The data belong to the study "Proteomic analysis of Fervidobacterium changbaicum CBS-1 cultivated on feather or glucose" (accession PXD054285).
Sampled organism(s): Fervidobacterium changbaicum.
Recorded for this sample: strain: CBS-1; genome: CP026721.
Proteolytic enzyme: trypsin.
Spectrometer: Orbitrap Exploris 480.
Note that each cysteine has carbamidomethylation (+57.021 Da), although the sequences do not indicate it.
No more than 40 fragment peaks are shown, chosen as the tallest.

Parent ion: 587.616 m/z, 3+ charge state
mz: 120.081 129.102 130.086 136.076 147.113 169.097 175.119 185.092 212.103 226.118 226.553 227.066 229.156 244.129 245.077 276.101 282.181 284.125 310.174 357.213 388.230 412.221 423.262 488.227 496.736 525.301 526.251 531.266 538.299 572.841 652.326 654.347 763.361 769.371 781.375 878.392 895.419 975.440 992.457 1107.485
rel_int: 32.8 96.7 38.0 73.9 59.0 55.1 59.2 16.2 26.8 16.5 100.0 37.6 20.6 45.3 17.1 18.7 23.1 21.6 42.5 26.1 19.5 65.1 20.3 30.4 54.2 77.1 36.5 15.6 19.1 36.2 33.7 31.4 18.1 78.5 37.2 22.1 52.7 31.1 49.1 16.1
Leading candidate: KDPAIEDPNENDLYK
Posterior probability: 0.99
Close rivals: none
Formula: C76H117N19O29; Bond coverage: 11 of 14; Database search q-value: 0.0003; Protein: Lon protease (lon, A0ABX5QTJ4); Location: 81-95; Species: Fervidobacterium changbaicum; Precursor neutral mass: 1759.826 Da; Residues the ladder does not order: K1-D2, P3-A4, N11-D12
Peaks accounted for: 129.102 [y1-H2O], 130.086 [y1-NH3], 136.076 [immonium Y], 147.113 [y1], 169.097 [int. PA], 212.103 [int. PN], 226.118 [b2-H2O], 227.066 [int. ED-H2O], 244.129 [b2], 245.077 [int. ED], 282.181 [int. PAI], 284.125 [int. DPA], 310.174 [y2], 412.221 [b4], 423.262 [y3], 488.227 [y8-NH3^2+], 496.736 [y8^2+], 525.301 [b5], 526.251 [int. PAIED], 652.326 [y5], 654.347 [b6], 763.361 [y6-H2O], 769.371 [b7], 781.375 [y6], 878.392 [y7-NH3], 895.419 [y7], 975.440 [y8-NH3], 992.457 [y8], 1107.485 [y9]